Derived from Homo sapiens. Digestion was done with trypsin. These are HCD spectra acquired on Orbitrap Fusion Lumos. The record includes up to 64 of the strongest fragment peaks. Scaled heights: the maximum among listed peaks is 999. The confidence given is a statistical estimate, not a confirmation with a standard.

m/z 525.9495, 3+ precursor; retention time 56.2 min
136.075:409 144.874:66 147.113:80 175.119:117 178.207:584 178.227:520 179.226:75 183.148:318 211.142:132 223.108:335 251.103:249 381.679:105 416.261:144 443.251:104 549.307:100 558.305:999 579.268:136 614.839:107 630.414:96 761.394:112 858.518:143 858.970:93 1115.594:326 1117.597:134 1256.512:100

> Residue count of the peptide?
12 amino acid residues.

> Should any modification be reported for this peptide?
Yes, it is modified: carbamidomethylation on C6 and a diglycine remnant of ubiquitin on K8.

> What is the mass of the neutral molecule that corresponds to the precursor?
1574.827 Da, which is the difference m/z − 1.00728 multiplied by 3.

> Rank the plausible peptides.
YSPLPC[Carbamidomethyl]SK[GG]IIQR
P(correct): 0.99
Competing matches: none in contention

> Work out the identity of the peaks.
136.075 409 imm(Y)
144.874 66 unassigned
147.113 80 unassigned
175.119 117 y1+
178.207 584 unassigned
178.227 520 unassigned
179.226 75 unassigned
183.148 318 int. PL-CO
211.142 132 int. PL
223.108 335 a2+
251.103 249 b2+
381.679 105 unassigned
416.261 144 y3+
443.251 104 unassigned
549.307 100 y8-H2O++
558.305 999 y8++
579.268 136 unassigned
614.839 107 y9++
630.414 96 unassigned
761.394 112 unassigned
858.518 143 y6+
858.970 93 unassigned
1115.594 326 y8+
1117.597 134 unassigned
1256.512 100 unassigned